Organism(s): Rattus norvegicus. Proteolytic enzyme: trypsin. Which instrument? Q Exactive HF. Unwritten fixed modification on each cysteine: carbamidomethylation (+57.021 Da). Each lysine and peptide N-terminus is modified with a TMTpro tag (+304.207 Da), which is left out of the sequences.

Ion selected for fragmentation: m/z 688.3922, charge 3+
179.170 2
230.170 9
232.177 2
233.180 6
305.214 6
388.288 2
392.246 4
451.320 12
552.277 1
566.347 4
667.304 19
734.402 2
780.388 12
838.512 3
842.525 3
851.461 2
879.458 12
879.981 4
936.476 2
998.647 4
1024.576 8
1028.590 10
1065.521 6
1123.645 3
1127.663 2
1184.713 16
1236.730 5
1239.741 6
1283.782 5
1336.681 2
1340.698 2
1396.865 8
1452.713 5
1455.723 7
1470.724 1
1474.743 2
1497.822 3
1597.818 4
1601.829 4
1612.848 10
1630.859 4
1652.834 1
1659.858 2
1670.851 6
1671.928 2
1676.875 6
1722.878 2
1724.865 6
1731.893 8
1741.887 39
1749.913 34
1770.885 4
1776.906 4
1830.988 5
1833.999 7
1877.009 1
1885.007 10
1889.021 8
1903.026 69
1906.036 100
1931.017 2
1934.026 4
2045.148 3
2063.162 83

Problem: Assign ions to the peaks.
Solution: {"cleaved tag": 305.21, "b1": 392.25, "y1": 451.32, "b2": 552.28, "y2": 566.35, "b3": 667.30, "b4": 780.39, "a5": 851.46, "b5": 879.46, "b6": 936.48, "y3": 998.65, "b7": 1065.52, "y5": 1184.71, "y6": 1283.78, "y7": 1396.87, "b8": 1497.82, "b9": 1612.85, "y9": 1671.93, "p": 2063.16}

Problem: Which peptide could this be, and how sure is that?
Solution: SCDLVGEKDK (almost certain)

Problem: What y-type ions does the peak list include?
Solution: y1, y2, y3, y5, y6, y7 and y9.

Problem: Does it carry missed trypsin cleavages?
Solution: Missed cleavages: 1; C-terminal to K8.

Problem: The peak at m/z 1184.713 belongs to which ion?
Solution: m/z: 1184.713 | Ion: y5 | Description: the last 5 residues (GEKDK), charge 1+